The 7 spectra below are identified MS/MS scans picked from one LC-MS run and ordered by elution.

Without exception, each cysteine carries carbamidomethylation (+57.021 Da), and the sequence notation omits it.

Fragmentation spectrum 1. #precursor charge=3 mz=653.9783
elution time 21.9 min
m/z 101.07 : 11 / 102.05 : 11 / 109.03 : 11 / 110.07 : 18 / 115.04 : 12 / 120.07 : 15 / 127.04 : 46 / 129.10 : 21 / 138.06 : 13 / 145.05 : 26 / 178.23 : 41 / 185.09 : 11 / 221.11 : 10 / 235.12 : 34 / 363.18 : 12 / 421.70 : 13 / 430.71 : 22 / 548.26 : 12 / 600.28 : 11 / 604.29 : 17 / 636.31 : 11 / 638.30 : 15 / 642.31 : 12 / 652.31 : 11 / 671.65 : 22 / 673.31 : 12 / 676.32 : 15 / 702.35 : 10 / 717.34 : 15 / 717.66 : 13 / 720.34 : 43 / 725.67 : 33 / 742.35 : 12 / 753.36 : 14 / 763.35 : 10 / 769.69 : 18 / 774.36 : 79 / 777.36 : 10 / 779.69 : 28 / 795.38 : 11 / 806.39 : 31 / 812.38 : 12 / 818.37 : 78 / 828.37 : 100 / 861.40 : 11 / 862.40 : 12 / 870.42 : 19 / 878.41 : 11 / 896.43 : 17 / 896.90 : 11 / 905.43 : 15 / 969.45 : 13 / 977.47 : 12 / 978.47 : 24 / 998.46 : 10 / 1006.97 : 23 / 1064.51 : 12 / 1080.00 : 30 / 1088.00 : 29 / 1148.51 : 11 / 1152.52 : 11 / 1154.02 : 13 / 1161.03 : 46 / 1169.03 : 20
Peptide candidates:
  PHQGQQTTVSPHQGQQTT 90%
Mods: none
Calculated mass: 1958.9195 Da
Error: -3.3 ppm
Intensity explained: 22%
Bonds covered: 12 of 17
Precursor neutral mass: 1958.913 Da
Order not fixed by the main ion series: P1-H2, G4-Q5, P11-G14
Marked peaks:
m/z 101.07 : 11 [imm Q] / 102.05 : 11 [y1-18] / 109.03 : 11 [none] / 110.07 : 18 [imm H] / 115.04 : 12 [none] / 120.07 : 15 [y1] / 127.04 : 46 [none] / 129.10 : 21 [none] / 138.06 : 13 [none] / 145.05 : 26 [none] / 178.23 : 41 [none] / 185.09 : 11 [none] / 221.11 : 10 [y2] / 235.12 : 34 [b2] / 363.18 : 12 [b3] / 421.70 : 13 [none] / 430.71 : 22 [b8-18^2+] / 548.26 : 12 [b5] / 600.28 : 11 [none] / 604.29 : 17 [none] / 636.31 : 11 [none] / 638.30 : 15 [none] / 642.31 : 12 [none] / 652.31 : 11 [none] / 671.65 : 22 [none] / 673.31 : 12 [none] / 676.32 : 15 [b6] / 702.35 : 10 [none] / 717.34 : 15 [none] / 717.66 : 13 [none] / 720.34 : 43 [none] / 725.67 : 33 [none] / 742.35 : 12 [b14^2+] / 753.36 : 14 [none] / 763.35 : 10 [none] / 769.69 : 18 [none] / 774.36 : 79 [none] / 777.36 : 10 [b7] / 779.69 : 28 [none] / 795.38 : 11 [none] / 806.39 : 31 [b15^2+] / 812.38 : 12 [none] / 818.37 : 78 [none] / 828.37 : 100 [none] / 861.40 : 11 [b16-18^2+] / 862.40 : 12 [none] / 870.42 : 19 [b16^2+] / 878.41 : 11 [b8] / 896.43 : 17 [y8] / 896.90 : 11 [none] / 905.43 : 15 [none] / 969.45 : 13 [none] / 977.47 : 12 [b9] / 978.47 : 24 [none] / 998.46 : 10 [none] / 1006.97 : 23 [none] / 1064.51 : 12 [b10] / 1080.00 : 30 [none] / 1088.00 : 29 [none] / 1148.51 : 11 [none] / 1152.52 : 11 [none] / 1154.02 : 13 [none] / 1161.03 : 46 [none] / 1169.03 : 20 [none]

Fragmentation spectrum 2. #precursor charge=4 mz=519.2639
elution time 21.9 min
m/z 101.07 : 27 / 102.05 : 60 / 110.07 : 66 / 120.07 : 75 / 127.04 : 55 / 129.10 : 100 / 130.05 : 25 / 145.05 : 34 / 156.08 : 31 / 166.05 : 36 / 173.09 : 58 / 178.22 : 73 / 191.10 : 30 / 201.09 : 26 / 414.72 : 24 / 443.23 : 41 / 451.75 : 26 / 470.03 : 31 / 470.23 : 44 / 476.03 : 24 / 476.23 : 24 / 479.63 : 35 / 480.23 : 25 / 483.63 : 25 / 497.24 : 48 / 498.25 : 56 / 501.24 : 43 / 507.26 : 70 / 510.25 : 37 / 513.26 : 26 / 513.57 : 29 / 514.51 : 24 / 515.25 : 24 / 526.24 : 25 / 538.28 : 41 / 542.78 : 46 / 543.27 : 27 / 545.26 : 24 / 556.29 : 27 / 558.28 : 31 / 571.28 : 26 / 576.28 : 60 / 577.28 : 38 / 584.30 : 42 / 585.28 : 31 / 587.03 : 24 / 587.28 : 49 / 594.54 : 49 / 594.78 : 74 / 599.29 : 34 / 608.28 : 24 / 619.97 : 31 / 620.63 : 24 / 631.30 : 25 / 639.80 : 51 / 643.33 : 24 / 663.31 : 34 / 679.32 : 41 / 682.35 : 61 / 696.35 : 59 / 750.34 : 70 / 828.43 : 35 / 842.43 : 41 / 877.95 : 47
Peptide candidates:
  AKDRASGAAGQATGKGQGAAEAT 90%
Mods: none
Calculated mass: 2073.0199 Da
Error: +3.2 ppm
Intensity explained: 27%
Bonds covered: 9 of 22
Precursor neutral mass: 2073.026 Da
Order not fixed by the main ion series: A1-A9, T13-G18
Marked peaks:
m/z 101.07 : 27 [imm Q] / 102.05 : 60 [y1-18] / 110.07 : 66 [none] / 120.07 : 75 [y1] / 127.04 : 55 [none] / 129.10 : 100 [none] / 130.05 : 25 [none] / 145.05 : 34 [none] / 156.08 : 31 [none] / 166.05 : 36 [none] / 173.09 : 58 [y2-18] / 178.22 : 73 [none] / 191.10 : 30 [y2] / 201.09 : 26 [none] / 414.72 : 24 [b9^2+] / 443.23 : 41 [b10^2+] / 451.75 : 26 [none] / 470.03 : 31 [none] / 470.23 : 44 [none] / 476.03 : 24 [none] / 476.23 : 24 [none] / 479.63 : 35 [none] / 480.23 : 25 [none] / 483.63 : 25 [none] / 497.24 : 48 [none] / 498.25 : 56 [b11-18^2+] / 501.24 : 43 [none] / 507.26 : 70 [b11^2+] / 510.25 : 37 [none] / 513.26 : 26 [none] / 513.57 : 29 [none] / 514.51 : 24 [none] / 515.25 : 24 [none] / 526.24 : 25 [none] / 538.28 : 41 [b18^3+] / 542.78 : 46 [b12^2+] / 543.27 : 27 [none] / 545.26 : 24 [none] / 556.29 : 27 [none] / 558.28 : 31 [none] / 571.28 : 26 [none] / 576.28 : 60 [none] / 577.28 : 38 [none] / 584.30 : 42 [b13-18^2+] / 585.28 : 31 [none] / 587.03 : 24 [none] / 587.28 : 49 [none] / 594.54 : 49 [none] / 594.78 : 74 [none] / 599.29 : 34 [none] / 608.28 : 24 [none] / 619.97 : 31 [none] / 620.63 : 24 [none] / 631.30 : 25 [none] / 639.80 : 51 [none] / 643.33 : 24 [none] / 663.31 : 34 [none] / 679.32 : 41 [none] / 682.35 : 61 [none] / 696.35 : 59 [none] / 750.34 : 70 [none] / 828.43 : 35 [b9] / 842.43 : 41 [b19^2+] / 877.95 : 47 [b20^2+]

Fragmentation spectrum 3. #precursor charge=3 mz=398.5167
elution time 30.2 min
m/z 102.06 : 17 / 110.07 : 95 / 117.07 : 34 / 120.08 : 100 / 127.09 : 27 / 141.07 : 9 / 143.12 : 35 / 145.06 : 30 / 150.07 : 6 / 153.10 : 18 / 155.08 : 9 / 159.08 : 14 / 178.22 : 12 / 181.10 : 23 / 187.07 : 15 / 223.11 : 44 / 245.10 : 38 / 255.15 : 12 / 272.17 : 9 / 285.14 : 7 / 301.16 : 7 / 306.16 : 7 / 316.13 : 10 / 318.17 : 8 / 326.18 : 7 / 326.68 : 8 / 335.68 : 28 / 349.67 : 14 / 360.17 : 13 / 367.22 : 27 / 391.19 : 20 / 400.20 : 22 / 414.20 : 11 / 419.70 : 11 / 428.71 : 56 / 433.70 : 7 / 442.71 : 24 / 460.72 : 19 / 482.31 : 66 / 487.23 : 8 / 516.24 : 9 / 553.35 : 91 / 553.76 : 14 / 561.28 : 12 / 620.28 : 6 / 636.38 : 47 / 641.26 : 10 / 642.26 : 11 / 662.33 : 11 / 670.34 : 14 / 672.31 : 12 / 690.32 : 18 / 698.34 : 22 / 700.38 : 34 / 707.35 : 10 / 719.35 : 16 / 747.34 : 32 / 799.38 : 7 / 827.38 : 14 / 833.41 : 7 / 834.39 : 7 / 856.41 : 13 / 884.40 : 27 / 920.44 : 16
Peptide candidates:
  SGESGRPYHFG 98%
Mods: none
Calculated mass: 1192.5261 Da
Error: +1.8 ppm
Intensity explained: 30%
Bonds covered: 7 of 10
Species: Hordeum vulgare
Precursor neutral mass: 1192.528 Da
Order not fixed by the main ion series: G5-R6, P7-Y8, F10-G11
Marked peaks:
m/z 102.06 : 17 [imm E] / 110.07 : 95 [imm H] / 117.07 : 34 [a2] / 120.08 : 100 [imm F] / 127.09 : 27 [none] / 141.07 : 9 [none] / 143.12 : 35 [none] / 145.06 : 30 [b2] / 150.07 : 6 [none] / 153.10 : 18 [none] / 155.08 : 9 [none] / 159.08 : 14 [none] / 178.22 : 12 [none] / 181.10 : 23 [none] / 187.07 : 15 [none] / 223.11 : 44 [y2] / 245.10 : 38 [none] / 255.15 : 12 [none] / 272.17 : 9 [none] / 285.14 : 7 [none] / 301.16 : 7 [SGR internal] / 306.16 : 7 [none] / 316.13 : 10 [none] / 318.17 : 8 [none] / 326.18 : 7 [none] / 326.68 : 8 [none] / 335.68 : 28 [none] / 349.67 : 14 [none] / 360.17 : 13 [y3] / 367.22 : 27 [none] / 391.19 : 20 [none] / 400.20 : 22 [none] / 414.20 : 11 [none] / 419.70 : 11 [none] / 428.71 : 56 [none] / 433.70 : 7 [none] / 442.71 : 24 [none] / 460.72 : 19 [y8^2+] / 482.31 : 66 [none] / 487.23 : 8 [none] / 516.24 : 9 [y9-18^2+] / 553.35 : 91 [none] / 553.76 : 14 [y10^2+] / 561.28 : 12 [none] / 620.28 : 6 [y5] / 636.38 : 47 [none] / 641.26 : 10 [none] / 642.26 : 11 [none] / 662.33 : 11 [none] / 670.34 : 14 [none] / 672.31 : 12 [none] / 690.32 : 18 [none] / 698.34 : 22 [none] / 700.38 : 34 [none] / 707.35 : 10 [none] / 719.35 : 16 [none] / 747.34 : 32 [none] / 799.38 : 7 [none] / 827.38 : 14 [none] / 833.41 : 7 [y7] / 834.39 : 7 [none] / 856.41 : 13 [none] / 884.40 : 27 [none] / 920.44 : 16 [y8]

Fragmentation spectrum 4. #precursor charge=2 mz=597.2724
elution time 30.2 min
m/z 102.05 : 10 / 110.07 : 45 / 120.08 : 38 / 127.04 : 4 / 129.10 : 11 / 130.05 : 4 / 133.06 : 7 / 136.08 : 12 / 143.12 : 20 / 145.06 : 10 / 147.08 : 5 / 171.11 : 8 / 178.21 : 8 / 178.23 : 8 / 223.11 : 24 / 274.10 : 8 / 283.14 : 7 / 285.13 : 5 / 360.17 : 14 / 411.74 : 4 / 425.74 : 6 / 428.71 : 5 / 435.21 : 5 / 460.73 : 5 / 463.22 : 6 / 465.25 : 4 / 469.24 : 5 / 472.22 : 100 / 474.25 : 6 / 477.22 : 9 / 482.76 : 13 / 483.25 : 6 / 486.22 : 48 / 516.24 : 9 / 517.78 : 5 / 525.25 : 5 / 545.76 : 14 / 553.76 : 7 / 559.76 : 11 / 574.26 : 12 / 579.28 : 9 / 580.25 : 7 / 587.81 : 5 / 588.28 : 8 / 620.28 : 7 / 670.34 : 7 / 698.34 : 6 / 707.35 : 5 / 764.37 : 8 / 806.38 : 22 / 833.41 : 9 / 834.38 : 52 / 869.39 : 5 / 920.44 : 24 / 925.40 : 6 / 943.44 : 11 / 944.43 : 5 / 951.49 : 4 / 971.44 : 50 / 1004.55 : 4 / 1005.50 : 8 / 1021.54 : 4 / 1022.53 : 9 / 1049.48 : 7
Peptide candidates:
  SGESGRPYHFG 98%
Mods: none
Calculated mass: 1192.5261 Da
Error: +3.4 ppm
Intensity explained: 57%
Bonds covered: 8 of 10
Species: Hordeum vulgare
Precursor neutral mass: 1192.530 Da
Order not fixed by the main ion series: G5-R6, P7-Y8
Marked peaks:
m/z 102.05 : 10 [imm E] / 110.07 : 45 [imm H] / 120.08 : 38 [imm F] / 127.04 : 4 [none] / 129.10 : 11 [none] / 130.05 : 4 [none] / 133.06 : 7 [none] / 136.08 : 12 [imm Y] / 143.12 : 20 [none] / 145.06 : 10 [b2] / 147.08 : 5 [none] / 171.11 : 8 [none] / 178.21 : 8 [none] / 178.23 : 8 [none] / 223.11 : 24 [y2] / 274.10 : 8 [b3] / 283.14 : 7 [none] / 285.13 : 5 [HF internal] / 360.17 : 14 [y3] / 411.74 : 4 [none] / 425.74 : 6 [none] / 428.71 : 5 [none] / 435.21 : 5 [none] / 460.73 : 5 [y8^2+] / 463.22 : 6 [none] / 465.25 : 4 [none] / 469.24 : 5 [none] / 472.22 : 100 [none] / 474.25 : 6 [GRPY internal] / 477.22 : 9 [b9-18^2+] / 482.76 : 13 [none] / 483.25 : 6 [none] / 486.22 : 48 [b9^2+] / 516.24 : 9 [y9-18^2+] / 517.78 : 5 [none] / 525.25 : 5 [y9^2+] / 545.76 : 14 [none] / 553.76 : 7 [y10^2+] / 559.76 : 11 [b10^2+] / 574.26 : 12 [b6] / 579.28 : 9 [none] / 580.25 : 7 [none] / 587.81 : 5 [none] / 588.28 : 8 [none] / 620.28 : 7 [y5] / 670.34 : 7 [none] / 698.34 : 6 [none] / 707.35 : 5 [none] / 764.37 : 8 [none] / 806.38 : 22 [a8] / 833.41 : 9 [y7] / 834.38 : 52 [b8] / 869.39 : 5 [none] / 920.44 : 24 [y8] / 925.40 : 6 [none] / 943.44 : 11 [a9] / 944.43 : 5 [none] / 951.49 : 4 [none] / 971.44 : 50 [b9] / 1004.55 : 4 [none] / 1005.50 : 8 [none] / 1021.54 : 4 [none] / 1022.53 : 9 [none] / 1049.48 : 7 [y9]

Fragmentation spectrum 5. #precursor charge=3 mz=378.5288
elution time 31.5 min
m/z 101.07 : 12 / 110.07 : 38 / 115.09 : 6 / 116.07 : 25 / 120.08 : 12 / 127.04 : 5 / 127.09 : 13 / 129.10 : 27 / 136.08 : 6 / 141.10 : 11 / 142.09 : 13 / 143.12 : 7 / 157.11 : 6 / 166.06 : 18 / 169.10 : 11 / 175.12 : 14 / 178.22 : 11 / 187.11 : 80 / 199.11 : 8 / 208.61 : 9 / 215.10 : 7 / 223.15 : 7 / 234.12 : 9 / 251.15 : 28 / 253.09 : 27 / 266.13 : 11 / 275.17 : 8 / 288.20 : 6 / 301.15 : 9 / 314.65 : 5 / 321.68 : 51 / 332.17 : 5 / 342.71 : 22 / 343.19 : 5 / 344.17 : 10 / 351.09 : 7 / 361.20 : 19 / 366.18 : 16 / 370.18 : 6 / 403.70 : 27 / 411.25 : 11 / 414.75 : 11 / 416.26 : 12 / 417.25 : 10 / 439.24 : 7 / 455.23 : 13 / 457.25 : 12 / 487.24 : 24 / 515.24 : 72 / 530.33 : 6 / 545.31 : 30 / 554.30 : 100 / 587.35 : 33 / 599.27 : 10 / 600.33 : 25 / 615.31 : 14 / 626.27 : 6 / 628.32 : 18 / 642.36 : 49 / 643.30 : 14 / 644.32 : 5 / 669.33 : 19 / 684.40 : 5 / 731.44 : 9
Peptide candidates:
  DVIHDPGRGAP 99%
Mods: none
Calculated mass: 1132.5625 Da
Error: +1.8 ppm
Intensity explained: 30%
Bonds covered: 7 of 10
Species: Hordeum vulgare
Precursor neutral mass: 1132.565 Da
Order not fixed by the main ion series: D1-V2, G7-G9
Marked peaks:
m/z 101.07 : 12 [none] / 110.07 : 38 [imm H] / 115.09 : 6 [none] / 116.07 : 25 [y1] / 120.08 : 12 [none] / 127.04 : 5 [none] / 127.09 : 13 [none] / 129.10 : 27 [none] / 136.08 : 6 [none] / 141.10 : 11 [none] / 142.09 : 13 [none] / 143.12 : 7 [none] / 157.11 : 6 [none] / 166.06 : 18 [none] / 169.10 : 11 [y2-18] / 175.12 : 14 [none] / 178.22 : 11 [none] / 187.11 : 80 [y2] / 199.11 : 8 [none] / 208.61 : 9 [none] / 215.10 : 7 [b2] / 223.15 : 7 [none] / 234.12 : 9 [none] / 251.15 : 28 [none] / 253.09 : 27 [none] / 266.13 : 11 [none] / 275.17 : 8 [none] / 288.20 : 6 [none] / 301.15 : 9 [none] / 314.65 : 5 [none] / 321.68 : 51 [none] / 332.17 : 5 [none] / 342.71 : 22 [none] / 343.19 : 5 [none] / 344.17 : 10 [none] / 351.09 : 7 [none] / 361.20 : 19 [none] / 366.18 : 16 [IHD internal] / 370.18 : 6 [none] / 403.70 : 27 [y8^2+] / 411.25 : 11 [none] / 414.75 : 11 [none] / 416.26 : 12 [none] / 417.25 : 10 [none] / 439.24 : 7 [PGRGA internal] / 455.23 : 13 [none] / 457.25 : 12 [y5] / 487.24 : 24 [none] / 515.24 : 72 [none] / 530.33 : 6 [none] / 545.31 : 30 [none] / 554.30 : 100 [y6] / 587.35 : 33 [none] / 599.27 : 10 [none] / 600.33 : 25 [none] / 615.31 : 14 [none] / 626.27 : 6 [none] / 628.32 : 18 [none] / 642.36 : 49 [none] / 643.30 : 14 [none] / 644.32 : 5 [none] / 669.33 : 19 [y7] / 684.40 : 5 [none] / 731.44 : 9 [none]

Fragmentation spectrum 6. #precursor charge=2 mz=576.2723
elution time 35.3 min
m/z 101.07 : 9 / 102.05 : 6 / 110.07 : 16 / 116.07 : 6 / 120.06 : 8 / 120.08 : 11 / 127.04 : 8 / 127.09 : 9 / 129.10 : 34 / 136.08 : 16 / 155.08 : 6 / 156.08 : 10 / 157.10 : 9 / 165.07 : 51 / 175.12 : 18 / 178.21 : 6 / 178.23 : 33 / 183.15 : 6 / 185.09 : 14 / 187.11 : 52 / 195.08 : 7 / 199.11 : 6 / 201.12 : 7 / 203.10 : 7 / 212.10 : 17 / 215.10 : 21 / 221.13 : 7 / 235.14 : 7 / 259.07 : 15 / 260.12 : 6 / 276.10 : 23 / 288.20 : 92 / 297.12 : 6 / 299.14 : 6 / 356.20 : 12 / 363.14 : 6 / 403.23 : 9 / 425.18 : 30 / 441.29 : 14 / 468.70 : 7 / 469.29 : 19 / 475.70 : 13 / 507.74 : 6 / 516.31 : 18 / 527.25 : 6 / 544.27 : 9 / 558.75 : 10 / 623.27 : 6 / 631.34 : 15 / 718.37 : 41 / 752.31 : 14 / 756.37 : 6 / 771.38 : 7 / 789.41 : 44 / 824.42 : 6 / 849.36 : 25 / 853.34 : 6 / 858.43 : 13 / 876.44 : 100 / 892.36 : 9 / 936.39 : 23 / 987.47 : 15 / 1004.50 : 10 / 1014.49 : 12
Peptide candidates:
  M(+15.99)QSASDLDLR 99%
Mods: oxidation on M1
Calculated mass: 1150.5288 Da
Error: +1.0 ppm
Intensity explained: 43%
Bonds covered: 9 of 9
Species: Hordeum vulgare
Precursor neutral mass: 1150.530 Da
Order not fixed by the main ion series: none
Marked peaks:
m/z 101.07 : 9 [imm Q] / 102.05 : 6 [none] / 110.07 : 16 [none] / 116.07 : 6 [none] / 120.06 : 8 [none] / 120.08 : 11 [none] / 127.04 : 8 [none] / 127.09 : 9 [none] / 129.10 : 34 [none] / 136.08 : 16 [none] / 155.08 : 6 [none] / 156.08 : 10 [none] / 157.10 : 9 [none] / 165.07 : 51 [none] / 175.12 : 18 [y1] / 178.21 : 6 [none] / 178.23 : 33 [none] / 183.15 : 6 [none] / 185.09 : 14 [none] / 187.11 : 52 [none] / 195.08 : 7 [none] / 199.11 : 6 [none] / 201.12 : 7 [none] / 203.10 : 7 [none] / 212.10 : 17 [b2-64] / 215.10 : 21 [none] / 221.13 : 7 [none] / 235.14 : 7 [none] / 259.07 : 15 [b2-17] / 260.12 : 6 [none] / 276.10 : 23 [b2] / 288.20 : 92 [y2] / 297.12 : 6 [none] / 299.14 : 6 [b3-64] / 356.20 : 12 [none] / 363.14 : 6 [b3] / 403.23 : 9 [y3] / 425.18 : 30 [none] / 441.29 : 14 [none] / 468.70 : 7 [none] / 469.29 : 19 [none] / 475.70 : 13 [none] / 507.74 : 6 [none] / 516.31 : 18 [y4] / 527.25 : 6 [none] / 544.27 : 9 [parent-64^2+] / 558.75 : 10 [none] / 623.27 : 6 [none] / 631.34 : 15 [y5] / 718.37 : 41 [y6] / 752.31 : 14 [none] / 756.37 : 6 [none] / 771.38 : 7 [none] / 789.41 : 44 [y7] / 824.42 : 6 [none] / 849.36 : 25 [none] / 853.34 : 6 [none] / 858.43 : 13 [y8-18] / 876.44 : 100 [y8] / 892.36 : 9 [none] / 936.39 : 23 [none] / 987.47 : 15 [y9-17] / 1004.50 : 10 [y9] / 1014.49 : 12 [none]

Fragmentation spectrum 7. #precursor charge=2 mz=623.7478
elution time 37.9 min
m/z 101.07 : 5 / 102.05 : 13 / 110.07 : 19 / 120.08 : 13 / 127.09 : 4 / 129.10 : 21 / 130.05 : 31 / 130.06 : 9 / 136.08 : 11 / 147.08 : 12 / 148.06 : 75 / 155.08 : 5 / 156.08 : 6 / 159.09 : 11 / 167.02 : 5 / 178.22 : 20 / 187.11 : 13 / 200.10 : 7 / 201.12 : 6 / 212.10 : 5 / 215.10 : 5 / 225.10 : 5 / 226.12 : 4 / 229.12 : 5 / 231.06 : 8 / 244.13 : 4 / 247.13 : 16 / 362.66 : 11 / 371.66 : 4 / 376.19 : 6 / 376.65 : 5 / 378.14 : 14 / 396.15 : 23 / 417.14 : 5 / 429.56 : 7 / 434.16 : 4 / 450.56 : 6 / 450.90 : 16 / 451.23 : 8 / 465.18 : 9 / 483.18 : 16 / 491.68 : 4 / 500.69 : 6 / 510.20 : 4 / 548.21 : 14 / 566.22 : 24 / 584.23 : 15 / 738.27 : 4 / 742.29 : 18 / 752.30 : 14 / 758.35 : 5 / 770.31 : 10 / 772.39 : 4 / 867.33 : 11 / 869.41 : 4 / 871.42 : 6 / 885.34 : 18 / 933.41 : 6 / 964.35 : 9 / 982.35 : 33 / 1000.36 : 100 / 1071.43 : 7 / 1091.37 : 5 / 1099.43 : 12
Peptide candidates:
  EEHSTWDDVE 98%
Mods: none
Calculated mass: 1245.4786 Da
Error: +2.0 ppm
Intensity explained: 66%
Bonds covered: 7 of 9
Precursor neutral mass: 1245.481 Da
Order not fixed by the main ion series: E1-H3
Marked peaks:
m/z 101.07 : 5 [none] / 102.05 : 13 [a1] / 110.07 : 19 [imm H] / 120.08 : 13 [none] / 127.09 : 4 [none] / 129.10 : 21 [none] / 130.05 : 31 [y1-18] / 130.06 : 9 [none] / 136.08 : 11 [none] / 147.08 : 12 [none] / 148.06 : 75 [y1] / 155.08 : 5 [none] / 156.08 : 6 [none] / 159.09 : 11 [imm W] / 167.02 : 5 [none] / 178.22 : 20 [none] / 187.11 : 13 [DV-28 internal] / 200.10 : 7 [none] / 201.12 : 6 [none] / 212.10 : 5 [none] / 215.10 : 5 [DV internal] / 225.10 : 5 [HS internal] / 226.12 : 4 [none] / 229.12 : 5 [y2-18] / 231.06 : 8 [DD internal] / 244.13 : 4 [none] / 247.13 : 16 [y2] / 362.66 : 11 [none] / 371.66 : 4 [none] / 376.19 : 6 [none] / 376.65 : 5 [b6-18^2+] / 378.14 : 14 [b3-18] / 396.15 : 23 [b3] / 417.14 : 5 [WDD internal] / 429.56 : 7 [none] / 434.16 : 4 [b7-18^2+] / 450.56 : 6 [none] / 450.90 : 16 [none] / 451.23 : 8 [none] / 465.18 : 9 [b4-18] / 483.18 : 16 [b4] / 491.68 : 4 [b8-18^2+] / 500.69 : 6 [b8^2+] / 510.20 : 4 [none] / 548.21 : 14 [none] / 566.22 : 24 [b5-18] / 584.23 : 15 [b5] / 738.27 : 4 [none] / 742.29 : 18 [none] / 752.30 : 14 [b6-18] / 758.35 : 5 [none] / 770.31 : 10 [b6] / 772.39 : 4 [none] / 867.33 : 11 [b7-18] / 869.41 : 4 [none] / 871.42 : 6 [none] / 885.34 : 18 [b7] / 933.41 : 6 [none] / 964.35 : 9 [none] / 982.35 : 33 [b8-18] / 1000.36 : 100 [b8] / 1071.43 : 7 [a9] / 1091.37 : 5 [none] / 1099.43 : 12 [b9]

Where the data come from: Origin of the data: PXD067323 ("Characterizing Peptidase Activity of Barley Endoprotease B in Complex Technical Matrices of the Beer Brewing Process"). Species listed for the study: Hordeum vulgare subsp. vulgare and Komagataella phaffii. Barley, malt, wort and beer extracts buffer-exchanged (10 kDa), incubated with r-HvEPB or water (42 °C, 24 h), heat-inactivated; <10 kDa peptidome permeate collected, dried; LC-MS/MS on Orbitrap Fusion Lumos. The workflow contained no protease digestion step. The instrument was Orbitrap Fusion Lumos, and the fragmentation method was HCD.